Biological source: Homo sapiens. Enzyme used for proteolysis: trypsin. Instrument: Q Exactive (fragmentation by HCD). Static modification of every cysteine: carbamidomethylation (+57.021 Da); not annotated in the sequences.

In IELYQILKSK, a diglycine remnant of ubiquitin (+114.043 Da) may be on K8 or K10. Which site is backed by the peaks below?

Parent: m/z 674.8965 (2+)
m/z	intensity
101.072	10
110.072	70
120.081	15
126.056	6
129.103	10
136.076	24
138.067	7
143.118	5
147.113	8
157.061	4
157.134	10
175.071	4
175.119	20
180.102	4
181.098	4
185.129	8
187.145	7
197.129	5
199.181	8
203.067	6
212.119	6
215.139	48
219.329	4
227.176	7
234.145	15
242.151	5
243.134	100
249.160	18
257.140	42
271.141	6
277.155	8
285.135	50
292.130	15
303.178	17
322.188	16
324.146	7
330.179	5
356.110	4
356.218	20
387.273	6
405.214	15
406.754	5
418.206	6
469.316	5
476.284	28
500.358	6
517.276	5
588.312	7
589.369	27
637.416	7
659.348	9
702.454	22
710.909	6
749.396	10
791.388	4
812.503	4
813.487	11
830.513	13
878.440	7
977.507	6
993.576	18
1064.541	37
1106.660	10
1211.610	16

The ions y1 at 147.113 and y2 at 234.145 fit K8 and not K10. Localized to K8: IELYQILK[+114.0429]SK.

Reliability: confident
Peak annotations: 243.134 b2; 215.139 a2; 476.284 y3; 589.369 y4; 136.076 imm. Y; 702.454 y5; 356.218 b3; 993.576 y7; 234.145 y2; 405.214 internal-LYQ; 830.513 y6; 813.487 y6-NH3; 129.103 y1-H2O; 1106.660 y8; 101.072 imm. Q; 147.113 y1; 469.316 internal-ILK[+114.0429]; 406.754 y6-H2O(2+); 812.503 y6-H2O
Probable co-eluting peptide: HFSVEGQLEFR (2+), giving 175.119 y1; 285.135 b2; 322.188 y2; 749.396 y6; 878.440 y7; 977.507 y8; 1064.541 y9; 1211.610 y10